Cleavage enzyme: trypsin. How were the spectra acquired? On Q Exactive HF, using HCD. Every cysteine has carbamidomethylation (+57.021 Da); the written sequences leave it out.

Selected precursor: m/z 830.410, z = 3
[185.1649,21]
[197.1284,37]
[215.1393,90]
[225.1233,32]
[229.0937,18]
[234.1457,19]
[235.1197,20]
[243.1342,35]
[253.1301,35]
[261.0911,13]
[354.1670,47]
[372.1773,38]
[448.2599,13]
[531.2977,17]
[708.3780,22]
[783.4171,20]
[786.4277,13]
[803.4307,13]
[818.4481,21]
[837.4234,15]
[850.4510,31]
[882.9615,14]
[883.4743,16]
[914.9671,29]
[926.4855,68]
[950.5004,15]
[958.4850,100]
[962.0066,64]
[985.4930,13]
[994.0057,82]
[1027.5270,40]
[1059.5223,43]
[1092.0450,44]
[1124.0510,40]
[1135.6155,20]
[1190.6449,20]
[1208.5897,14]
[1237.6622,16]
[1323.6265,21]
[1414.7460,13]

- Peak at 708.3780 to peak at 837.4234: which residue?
  They sit 129.0454 apart, and that matches glutamate (E) (residue mass 129.0426).

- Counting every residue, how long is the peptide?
  The peptide is 22 residues long.

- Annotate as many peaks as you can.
  y4: 448.26
y6 +IM(ox): 708.38
y7 +E: 837.42
y8 +L: 950.50
y13: 1414.75
y15^2+ +ER: 850.45
y16^2+ +E: 914.97
y17^2+ +S: 958.49
y18^2+ +A: 994.01
y19^2+ +M: 1059.52
y20^2+ +E: 1124.05
b2 +EI: 243.13
b3 +E: 372.18
y5-CH4SO: 531.30
y15-CH4SO^2+: 818.45
y17-CH4SO^2+: 926.49
y18-CH4SO^2+: 962.01
y18-NH3^2+: 985.49
y19-CH4SO^2+: 1027.53
y20-CH4SO^2+: 1092.05
b2-H2O: 225.12
b3-H2O: 354.17
a2: 215.14
int. EM: 261.09

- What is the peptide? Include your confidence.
  EIEMASEERPPAQALEIM(ox)MGLK [good]